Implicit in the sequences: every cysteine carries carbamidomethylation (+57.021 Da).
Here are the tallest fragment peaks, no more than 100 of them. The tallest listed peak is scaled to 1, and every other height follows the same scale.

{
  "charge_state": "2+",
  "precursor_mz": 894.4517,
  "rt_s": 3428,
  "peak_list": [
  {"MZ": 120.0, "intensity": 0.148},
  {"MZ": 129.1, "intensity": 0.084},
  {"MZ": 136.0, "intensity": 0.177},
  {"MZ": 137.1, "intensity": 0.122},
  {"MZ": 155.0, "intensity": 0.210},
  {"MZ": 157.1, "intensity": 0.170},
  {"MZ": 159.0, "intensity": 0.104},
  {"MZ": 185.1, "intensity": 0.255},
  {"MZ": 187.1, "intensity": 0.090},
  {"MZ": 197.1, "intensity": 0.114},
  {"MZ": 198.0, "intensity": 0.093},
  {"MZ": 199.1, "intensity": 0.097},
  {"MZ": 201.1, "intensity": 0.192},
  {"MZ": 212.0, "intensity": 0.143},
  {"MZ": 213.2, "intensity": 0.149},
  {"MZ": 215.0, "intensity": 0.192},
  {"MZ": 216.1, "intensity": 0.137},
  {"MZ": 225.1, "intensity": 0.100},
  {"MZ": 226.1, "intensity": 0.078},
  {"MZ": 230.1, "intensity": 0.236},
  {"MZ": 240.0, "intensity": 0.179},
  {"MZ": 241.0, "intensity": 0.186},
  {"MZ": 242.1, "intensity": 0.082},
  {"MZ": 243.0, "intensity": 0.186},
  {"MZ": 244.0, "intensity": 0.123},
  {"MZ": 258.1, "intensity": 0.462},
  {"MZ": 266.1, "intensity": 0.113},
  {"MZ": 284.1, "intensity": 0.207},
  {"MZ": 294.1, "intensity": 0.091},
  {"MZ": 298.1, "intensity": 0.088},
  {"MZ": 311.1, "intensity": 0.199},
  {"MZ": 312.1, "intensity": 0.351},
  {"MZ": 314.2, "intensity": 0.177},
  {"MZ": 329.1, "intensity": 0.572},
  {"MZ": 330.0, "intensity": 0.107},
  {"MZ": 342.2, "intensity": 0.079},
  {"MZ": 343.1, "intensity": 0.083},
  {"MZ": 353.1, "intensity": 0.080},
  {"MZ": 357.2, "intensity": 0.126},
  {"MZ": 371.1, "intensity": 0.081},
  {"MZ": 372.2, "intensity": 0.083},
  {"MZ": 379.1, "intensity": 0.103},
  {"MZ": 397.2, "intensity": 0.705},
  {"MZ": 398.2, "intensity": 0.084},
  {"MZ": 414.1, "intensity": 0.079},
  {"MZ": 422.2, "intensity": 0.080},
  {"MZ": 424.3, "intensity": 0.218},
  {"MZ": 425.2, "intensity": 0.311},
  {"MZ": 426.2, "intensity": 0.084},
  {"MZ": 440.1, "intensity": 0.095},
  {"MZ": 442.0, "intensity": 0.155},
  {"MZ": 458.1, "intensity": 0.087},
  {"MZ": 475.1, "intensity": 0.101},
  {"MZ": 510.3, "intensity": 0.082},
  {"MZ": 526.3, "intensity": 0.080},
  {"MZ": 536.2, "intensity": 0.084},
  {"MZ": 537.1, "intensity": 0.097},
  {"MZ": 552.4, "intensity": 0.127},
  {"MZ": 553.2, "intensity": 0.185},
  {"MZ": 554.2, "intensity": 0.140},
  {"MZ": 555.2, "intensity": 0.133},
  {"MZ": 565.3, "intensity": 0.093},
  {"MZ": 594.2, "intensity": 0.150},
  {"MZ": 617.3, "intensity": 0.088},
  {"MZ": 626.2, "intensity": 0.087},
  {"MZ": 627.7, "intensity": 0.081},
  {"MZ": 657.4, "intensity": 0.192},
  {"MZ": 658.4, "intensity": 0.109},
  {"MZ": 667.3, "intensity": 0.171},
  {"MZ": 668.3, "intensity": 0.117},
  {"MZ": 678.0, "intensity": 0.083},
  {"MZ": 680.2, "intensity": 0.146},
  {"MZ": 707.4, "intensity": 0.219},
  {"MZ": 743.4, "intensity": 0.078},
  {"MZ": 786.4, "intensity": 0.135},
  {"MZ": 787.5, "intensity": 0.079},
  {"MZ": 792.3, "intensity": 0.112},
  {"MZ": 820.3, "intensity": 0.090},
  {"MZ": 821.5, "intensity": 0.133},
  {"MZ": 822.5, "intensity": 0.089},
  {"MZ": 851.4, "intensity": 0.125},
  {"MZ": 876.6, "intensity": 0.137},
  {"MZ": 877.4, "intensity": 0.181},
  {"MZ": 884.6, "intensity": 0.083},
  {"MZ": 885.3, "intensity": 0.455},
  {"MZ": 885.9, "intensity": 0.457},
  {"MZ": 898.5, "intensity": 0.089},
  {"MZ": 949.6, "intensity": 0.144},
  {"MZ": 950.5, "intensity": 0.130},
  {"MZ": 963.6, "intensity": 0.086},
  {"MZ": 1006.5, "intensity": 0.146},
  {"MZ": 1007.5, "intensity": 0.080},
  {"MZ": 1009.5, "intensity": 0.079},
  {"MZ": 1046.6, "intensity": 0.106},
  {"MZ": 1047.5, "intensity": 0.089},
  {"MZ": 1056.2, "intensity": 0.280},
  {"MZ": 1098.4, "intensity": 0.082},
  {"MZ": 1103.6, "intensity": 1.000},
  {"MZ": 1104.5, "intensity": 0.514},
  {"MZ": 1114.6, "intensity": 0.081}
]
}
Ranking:
1. QEAIENPGYEFILEK[Label:13C(6)15N(2)]: 0.99
PTMs: a heavy SILAC label on K15; Formula: C75[13C]6H122N16[15N]2O27; Precursor error: +1.1 ppm; Residues the ladder does not order: Q1-E2, I4-N6
Assigned peaks: 120.0 [imm. F], 136.0 [imm. Y], 155.0 [y1], 230.1 [a2], 240.0 [b2-H2O], 241.0 [b2-NH3], 258.1 [b2], 266.1 [y2-H2O], 284.1 [y2], 311.1 [b3-H2O], 312.1 [b3-NH3], 329.1 [b3], 397.2 [y3], 398.2 [y3 isotope], 414.1 [a4], 424.3 [b4-H2O], 425.2 [b4-NH3], 426.2 [b4-NH3 isotope], 510.3 [y4], 552.4 [y9^2+], 553.2 [b5-H2O], 657.4 [y5], 658.4 [y5 isotope], 667.3 [b6-H2O], 786.4 [y6], 787.5 [y6 isotope], 885.3 [precursor-H2O^2+], 949.6 [y7], 1006.5 [y8], 1007.5 [y8 isotope], 1103.6 [y9], 1104.5 [y9 isotope]

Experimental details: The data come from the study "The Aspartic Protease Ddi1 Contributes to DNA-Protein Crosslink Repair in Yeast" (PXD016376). Species: Saccharomyces cerevisiae. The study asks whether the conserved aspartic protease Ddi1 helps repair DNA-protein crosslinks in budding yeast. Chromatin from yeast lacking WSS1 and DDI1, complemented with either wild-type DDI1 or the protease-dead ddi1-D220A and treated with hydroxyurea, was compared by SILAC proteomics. The sample: material: chromatin fraction. Proteins were cut into peptides with trypsin. Instrument used: Orbitrap Fusion. Fragmentation used: HCD. Fragment m/z values are accurate only to about 0.5.